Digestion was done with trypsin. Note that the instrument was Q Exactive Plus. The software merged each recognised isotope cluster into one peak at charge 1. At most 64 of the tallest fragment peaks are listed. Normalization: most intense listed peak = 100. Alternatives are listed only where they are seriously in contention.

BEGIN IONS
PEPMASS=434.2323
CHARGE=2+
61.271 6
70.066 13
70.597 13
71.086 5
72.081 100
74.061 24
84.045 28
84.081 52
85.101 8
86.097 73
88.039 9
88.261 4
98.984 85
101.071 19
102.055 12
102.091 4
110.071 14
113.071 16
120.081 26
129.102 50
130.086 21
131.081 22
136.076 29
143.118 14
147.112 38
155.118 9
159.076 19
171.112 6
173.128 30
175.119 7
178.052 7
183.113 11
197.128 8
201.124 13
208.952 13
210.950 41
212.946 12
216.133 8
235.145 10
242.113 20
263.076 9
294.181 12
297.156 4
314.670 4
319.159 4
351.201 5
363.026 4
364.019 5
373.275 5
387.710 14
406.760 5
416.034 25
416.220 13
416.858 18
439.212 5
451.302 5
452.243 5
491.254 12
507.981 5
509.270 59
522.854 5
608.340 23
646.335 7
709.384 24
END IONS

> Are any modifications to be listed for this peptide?
No reportable modification.

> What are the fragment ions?
y1 (147.112) | y2 (294.181) | y3 (351.201) | y5 (509.270) | y6 (608.340) | y7 (709.384) | b2 (159.076) | y1-H2O (129.102) | y1-NH3 (130.086) | y5-H2O (491.254) | b3-H2O (242.113) | a2 (131.081) | Imm-V (72.081) | Imm-T (74.061) | Imm-K-NH3 (84.081) | Imm-F (120.081)

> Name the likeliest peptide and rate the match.
GTTVGTGFK (0.99)